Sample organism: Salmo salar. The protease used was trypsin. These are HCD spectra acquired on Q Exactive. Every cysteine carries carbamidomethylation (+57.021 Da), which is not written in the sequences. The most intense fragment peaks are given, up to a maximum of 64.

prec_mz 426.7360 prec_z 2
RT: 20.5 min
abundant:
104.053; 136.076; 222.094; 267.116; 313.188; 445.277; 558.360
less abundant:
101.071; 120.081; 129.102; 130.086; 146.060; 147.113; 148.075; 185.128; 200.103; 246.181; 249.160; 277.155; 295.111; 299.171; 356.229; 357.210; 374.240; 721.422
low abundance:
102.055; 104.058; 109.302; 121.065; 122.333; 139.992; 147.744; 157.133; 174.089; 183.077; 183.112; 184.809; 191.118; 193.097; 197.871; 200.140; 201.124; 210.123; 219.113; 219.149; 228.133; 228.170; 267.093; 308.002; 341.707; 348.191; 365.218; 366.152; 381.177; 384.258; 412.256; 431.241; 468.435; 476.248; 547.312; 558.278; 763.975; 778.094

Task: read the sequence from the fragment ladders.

Since the precursor at m/z 426.7360 has charge 2+, its neutral mass is 851.457 Da.

Series: y; read from: C-terminus; start: water plus a proton (19.018):
y1 147.113: +128.095 = K
y2 246.181: +99.068 = V
y3 374.240: +128.059 = Q
y4 445.277: +71.037 = A
y5 558.360: +113.083 = L/I
y6 721.422: +163.062 = Y
How far from the last y ion to MH+? 131.04 = M

The peptide assignment is MYIAQVK, for which the calculated mass is 851.458 Da. These steps cannot tell L from I.

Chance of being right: 0.99
Fragment matches: [(101.07, "immonium Q"), (104.05, "immonium M"), (129.10, "y1-H2O"), (130.09, "y1-NH3"), (136.08, "immonium Y"), (147.11, "y1"), (157.13, "int IA-CO"), (185.13, "int IA"), (200.10, "int AQ"), (200.14, "int QV-CO"), (228.13, "int QV"), (228.17, "y2-H2O"), (246.18, "y2"), (249.16, "int YI-CO"), (267.12, "a2"), (277.16, "int YI"), (295.11, "b2"), (299.17, "int AQV"), (313.19, "int IAQ"), (348.19, "int YIA"), (356.23, "y3-H2O"), (357.21, "y3-NH3"), (374.24, "y3"), (412.26, "int IAQV"), (445.28, "y4"), (476.25, "int YIAQ"), (558.36, "y5"), (721.42, "y6")]